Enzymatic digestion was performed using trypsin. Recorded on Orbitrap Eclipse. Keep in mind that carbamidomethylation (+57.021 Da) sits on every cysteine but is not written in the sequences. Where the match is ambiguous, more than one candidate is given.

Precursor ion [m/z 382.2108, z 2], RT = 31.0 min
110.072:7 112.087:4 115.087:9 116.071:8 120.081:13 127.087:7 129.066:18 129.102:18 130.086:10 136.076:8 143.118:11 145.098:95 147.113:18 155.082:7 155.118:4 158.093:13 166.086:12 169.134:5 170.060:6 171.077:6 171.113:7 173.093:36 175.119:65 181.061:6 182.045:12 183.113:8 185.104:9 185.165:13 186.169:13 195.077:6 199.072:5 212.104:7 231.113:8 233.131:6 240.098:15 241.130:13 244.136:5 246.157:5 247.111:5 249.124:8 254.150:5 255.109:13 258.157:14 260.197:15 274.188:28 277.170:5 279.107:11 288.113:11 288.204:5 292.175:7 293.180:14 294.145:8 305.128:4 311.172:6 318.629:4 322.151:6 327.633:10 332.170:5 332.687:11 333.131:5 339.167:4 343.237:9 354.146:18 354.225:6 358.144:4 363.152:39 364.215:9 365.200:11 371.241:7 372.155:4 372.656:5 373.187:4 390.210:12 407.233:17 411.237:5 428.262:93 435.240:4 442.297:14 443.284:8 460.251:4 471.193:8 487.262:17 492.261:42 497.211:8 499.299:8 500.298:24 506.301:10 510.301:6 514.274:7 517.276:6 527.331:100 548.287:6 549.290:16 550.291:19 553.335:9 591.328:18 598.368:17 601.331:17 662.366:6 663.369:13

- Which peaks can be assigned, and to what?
  112.087 (immonium R-NH3) | 145.098 (a2) | 155.082 (b2-H2O) | 158.093 (y1-NH3) | 173.093 (b2) | 175.119 (y1) | 254.150 (b3-H2O) | 258.157 (y2-CH4SO) | 305.128 (y2-NH3) | 311.172 (b4-H2O) | 371.241 (y3-CH4SO) | 428.262 (y4-CH4SO) | 435.240 (y3) | 492.261 (y4) | 527.331 (y5-CH4SO) | 591.328 (y5) | 598.368 (y6-CH4SO) | 662.366 (y6)

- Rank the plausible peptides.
  TAVGIM(+15.99)R
Probability correct: 0.99

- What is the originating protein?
  Uncharacterized protein Rv0048c (Rv0048c, P9WM87), residues 221 to 227.

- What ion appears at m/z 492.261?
  The signal at m/z 492.261 corresponds to y4, namely the last 4 residues (GIMR), charge 1+.

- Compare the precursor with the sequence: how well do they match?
  Since the calculated m/z is 382.2102, the error works out to +1.6 ppm.

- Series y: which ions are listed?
  y1, y3, y4, y5 and y6.